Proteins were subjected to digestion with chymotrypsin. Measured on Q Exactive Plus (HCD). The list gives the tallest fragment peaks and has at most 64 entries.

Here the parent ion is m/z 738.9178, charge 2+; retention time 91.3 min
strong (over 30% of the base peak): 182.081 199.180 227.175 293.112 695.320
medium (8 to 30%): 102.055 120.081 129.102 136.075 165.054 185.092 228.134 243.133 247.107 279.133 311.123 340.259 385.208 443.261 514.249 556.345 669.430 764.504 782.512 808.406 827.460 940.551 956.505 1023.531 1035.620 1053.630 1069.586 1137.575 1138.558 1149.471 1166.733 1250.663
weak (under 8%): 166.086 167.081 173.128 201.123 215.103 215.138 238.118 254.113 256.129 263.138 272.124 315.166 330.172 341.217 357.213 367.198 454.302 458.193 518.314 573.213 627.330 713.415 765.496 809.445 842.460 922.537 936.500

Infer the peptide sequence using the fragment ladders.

The precursor at m/z 738.9178 with charge 2+ has a neutral mass of 1475.821 Da.

y series, read from the C-terminus, starting from water plus a proton (19.018):
y1 182.081: +163.063 = Y
y2 311.123: +129.042 = E
y? 695.320: +384.197 = a gap that this step does not resolve
y? 808.406: +113.086 = L/I
y? 936.500: +128.094 = K
y? 1023.531: +87.031 = S
y? 1137.575: +114.044 = N
y? 1250.663: +113.088 = L/I
From the final y ion to the full peptide (MH+): 226.17 = a gap consistent with L/I + L/I

b ions in order from the N-terminus, measured from a proton (1.007):
b2 227.175: +226.168 = a gap consistent with L/I + L/I
b3 340.259: +113.084 = L/I
b4 454.302: +114.043 = N
b6 669.430: +215.128 = a gap, perhaps K + S
b7 782.512: +113.082 = L/I
b? 1053.630: +271.118 = a gap, perhaps D + R
Last b ion to whole peptide (MH+, less water): 405.19 = a gap that this step does not resolve

b 1053.630 plus y 311.123 differs from the neutral mass plus two protons by 113.08 = L/I

Combined: <gap 226.168>LNSKL<gap 271.118>LEY. These steps give only the mass of each gap. Leu and Ile weigh the same, so both are written L.

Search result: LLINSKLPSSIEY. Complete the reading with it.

The gap of 226.168 is LL, calculated 226.168.
The gap of 271.118 is PSS, calculated 271.117.
Whole peptide: calculated 1475.824 Da, measured 1475.821.

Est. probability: 0.99
Assigned peaks:
mz,ion
102.055,immonium E
136.075,immonium Y
167.081,internal PS-H2O
173.128,internal SI-CO
182.081,y1
185.092,internal PS
199.180,a2
201.123,internal SI
215.138,internal IE-CO
227.175,b2
228.134,internal IN
243.133,internal IE
254.113,internal PSS-H2O
272.124,internal PSS
293.112,y2-H2O
311.123,y2
315.166,internal INS
340.259,b3
341.217,internal LIN
385.208,internal LPSS
443.261,internal INSK
454.302,b4
514.249,internal PSSIE
518.314,b10-H2O++
669.430,b6
695.320,y6
764.504,b7-H2O
782.512,b7
808.406,y7
936.500,y8
1023.531,y9
1035.620,b10-H2O
1053.630,b10
1137.575,y10
1250.663,y11